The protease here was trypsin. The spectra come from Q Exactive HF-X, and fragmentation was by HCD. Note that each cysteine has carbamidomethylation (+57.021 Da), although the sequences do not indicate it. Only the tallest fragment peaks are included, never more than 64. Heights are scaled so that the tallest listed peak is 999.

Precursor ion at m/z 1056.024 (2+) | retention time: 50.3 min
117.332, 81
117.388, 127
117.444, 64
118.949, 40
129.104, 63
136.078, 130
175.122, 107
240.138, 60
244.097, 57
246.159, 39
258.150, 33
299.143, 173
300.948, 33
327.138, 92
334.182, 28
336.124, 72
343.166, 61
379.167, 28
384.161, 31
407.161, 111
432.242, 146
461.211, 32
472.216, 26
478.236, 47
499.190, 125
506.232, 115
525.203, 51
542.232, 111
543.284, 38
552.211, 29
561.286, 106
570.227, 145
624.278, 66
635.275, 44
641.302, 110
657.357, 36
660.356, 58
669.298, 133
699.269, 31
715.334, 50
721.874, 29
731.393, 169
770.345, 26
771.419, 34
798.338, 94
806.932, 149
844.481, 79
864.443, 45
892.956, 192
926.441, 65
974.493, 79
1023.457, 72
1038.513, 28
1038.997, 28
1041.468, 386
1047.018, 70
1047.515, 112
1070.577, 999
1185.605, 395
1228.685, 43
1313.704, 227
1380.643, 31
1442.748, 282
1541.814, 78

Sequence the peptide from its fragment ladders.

Precursor m/z 1056.024, charge 2+, neutral mass 2110.033 Da.

Beginning at water plus a proton (19.018), read the y ions from the C-terminus:
y1 175.122: +156.104 = R
y2 246.159: +71.037 = A
y3 432.242: +186.083 = W
y4 561.286: +129.044 = E
y5 660.356: +99.070 = V
y6 731.393: +71.037 = A
y7 844.481: +113.088 = L/I
y9 1070.577: +226.096 = perhaps E + P (order unknown)
y10 1185.605: +115.028 = D
y11 1313.704: +128.099 = K
y12 1442.748: +129.044 = E
y13 1541.814: +99.066 = V
Taking the last y ion from MH+ leaves 569.23 = a stretch of undetermined residues

Here is the b series, read from the N-terminus and starting from a proton (1.007):
b2 327.138: +326.131 = maybe Y + Y
b3 384.161: +57.023 = G
b4 499.190: +115.029 = D
b5 570.227: +71.037 = A
b6 669.298: +99.071 = V
b7 798.338: +129.040 = E
b8 926.441: +128.103 = K
b9 1041.468: +115.027 = D
b? 1380.643: +339.175 = a stretch of undetermined residues

Reading, N- to C-terminus: <326.131>GDAVEKD<226.096>LAVEWAR (unresolved stretches are given as masses). L is written for L/I.

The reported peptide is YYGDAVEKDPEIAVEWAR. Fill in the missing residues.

326.131 Da is YY, whose residues add up to 326.127.
226.096 Da is PE, whose residues add up to 226.095.
Total: 2110.001 Da calculated, 2110.033 Da from the precursor.

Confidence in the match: 99%
Fragment annotation: 175.122 -> y1 | 246.159 -> y2 | 432.242 -> y3 | 561.286 -> y4 | 660.356 -> y5 | 731.393 -> y6 | 844.481 -> y7 | 1070.577 -> y9 | 1185.605 -> y10 | 1313.704 -> y11 | 657.357 -> y11++ | 1442.748 -> y12 | 721.874 -> y12++ | 1541.814 -> y13 | 771.419 -> y13++ | 806.932 -> y14++ | 864.443 -> y15++ | 892.956 -> y16++ | 974.493 -> y17++ | 327.138 -> b2 | 384.161 -> b3 | 499.190 -> b4 | 570.227 -> b5 | 669.298 -> b6 | 798.338 -> b7 | 926.441 -> b8 | 1041.468 -> b9 | 1380.643 -> b12 | 552.211 -> b5-H2O | 1023.457 -> b9-H2O | 299.143 -> a2 | 542.232 -> a5 | 641.302 -> a6 | 770.345 -> a7 | 1047.018 -> precursor-H2O++ | 1047.515 -> precursor-NH3++ | 240.138 -> int EK-H2O | 244.097 -> int GDA | 258.150 -> int EK | 336.124 -> int YGD | 343.166 -> int GDAV | 407.161 -> int YGDA | 136.078 -> imm(Y)